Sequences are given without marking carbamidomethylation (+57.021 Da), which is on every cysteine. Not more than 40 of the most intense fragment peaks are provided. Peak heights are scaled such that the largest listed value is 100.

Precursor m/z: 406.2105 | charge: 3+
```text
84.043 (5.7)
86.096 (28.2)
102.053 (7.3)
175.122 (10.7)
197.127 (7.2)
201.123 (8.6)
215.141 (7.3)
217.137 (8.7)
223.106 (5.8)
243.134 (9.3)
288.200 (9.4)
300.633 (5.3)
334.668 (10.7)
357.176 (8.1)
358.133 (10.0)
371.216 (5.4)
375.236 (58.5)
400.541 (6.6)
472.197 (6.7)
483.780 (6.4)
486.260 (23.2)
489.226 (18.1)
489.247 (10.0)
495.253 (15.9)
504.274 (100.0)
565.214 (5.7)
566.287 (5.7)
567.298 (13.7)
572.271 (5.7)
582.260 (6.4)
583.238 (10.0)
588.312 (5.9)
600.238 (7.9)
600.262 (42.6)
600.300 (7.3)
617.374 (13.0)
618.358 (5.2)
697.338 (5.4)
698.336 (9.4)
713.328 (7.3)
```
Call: LENDQIESLR
Assignment confidence: firm
Could also be: -
PTMs: none
Elemental formula: C50H85N15O20
Intensity explained: 68%
Bond coverage: 8 of 9
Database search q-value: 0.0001
Source protein: Methionine--tRNA ligase, cytoplasmic (MARS1, P56192)
Fragment assignments:
- y1, 175.122
- y2, 288.200
- y3, 375.236
- y4, 504.274
- y5, 617.374
- b2, 243.134
- b3, 357.176
- b4, 472.197
- b5, 600.262
- y4-H2O, 486.260
- b5-H2O, 582.260
- b5-NH3, 583.238
- a2, 215.141
- a5, 572.271
- p-NH3+++, 400.541
- internal-SL, 201.123
- internal-NDQ, 358.133
- immonium E-H2O, 84.043
- immonium L/I, 86.096

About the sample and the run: Organism of origin: Homo sapiens. One-shot shotgun proteome profiling of a human induced pluripotent stem cell line without prefractionation, using a long monolithic silica C18 capillary column and a long gradient. Measurements were made in triplicate to build a customised protein database. Sample details: strain: 201B7 induced pluripotent stem cell line (passage 32); material: cell lysate tryptic digest. Proteins were proteolysed with trypsin. Measurements were performed with TripleTOF 5600 as the instrument.